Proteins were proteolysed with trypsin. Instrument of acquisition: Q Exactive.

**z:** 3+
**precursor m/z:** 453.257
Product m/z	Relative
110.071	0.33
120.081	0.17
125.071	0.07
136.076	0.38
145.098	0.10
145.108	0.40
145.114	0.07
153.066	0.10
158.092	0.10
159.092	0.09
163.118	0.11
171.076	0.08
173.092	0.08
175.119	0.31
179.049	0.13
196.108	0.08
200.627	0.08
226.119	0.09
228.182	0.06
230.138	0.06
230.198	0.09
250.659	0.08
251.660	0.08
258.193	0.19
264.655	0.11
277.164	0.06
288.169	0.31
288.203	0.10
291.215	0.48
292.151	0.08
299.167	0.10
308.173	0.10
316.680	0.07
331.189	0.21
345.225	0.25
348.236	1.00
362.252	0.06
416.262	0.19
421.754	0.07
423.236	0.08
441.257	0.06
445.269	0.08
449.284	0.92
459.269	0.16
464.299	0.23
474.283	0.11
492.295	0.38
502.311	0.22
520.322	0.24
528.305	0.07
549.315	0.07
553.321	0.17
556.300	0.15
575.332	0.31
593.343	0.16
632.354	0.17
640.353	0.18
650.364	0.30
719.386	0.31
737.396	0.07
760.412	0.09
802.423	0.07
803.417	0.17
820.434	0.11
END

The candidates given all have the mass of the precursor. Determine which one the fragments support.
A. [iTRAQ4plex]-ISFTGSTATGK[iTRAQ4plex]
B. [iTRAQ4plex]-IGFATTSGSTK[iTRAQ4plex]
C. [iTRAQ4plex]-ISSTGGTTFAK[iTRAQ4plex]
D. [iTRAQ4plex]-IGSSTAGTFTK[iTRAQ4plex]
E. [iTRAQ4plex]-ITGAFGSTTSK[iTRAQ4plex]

[iTRAQ4plex]-ISFTGSTATGK[iTRAQ4plex] (A). Tally of matched b and y ions: 10 for A, 2 for B, 4 for C, 2 for D and 3 for E.

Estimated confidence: very high
Labelled peaks: 120.081 Imm-F | 145.098 TA-CO internal | 145.108 tag ion | 173.092 TA internal | 230.198 a1 | 251.660 y4-H2O²⁺ | 258.193 b1 | 291.215 y1 | 345.225 b2 | 348.236 y2 | 449.284 y3 | 464.299 a3 | 474.283 b3-H2O | 492.295 b3 | 502.311 y4-H2O | 520.322 y4 | 575.332 b4-H2O | 593.343 b4 | 632.354 b5-H2O | 650.364 b5 | 719.386 b6-H2O | 737.396 b6 | 820.434 b7-H2O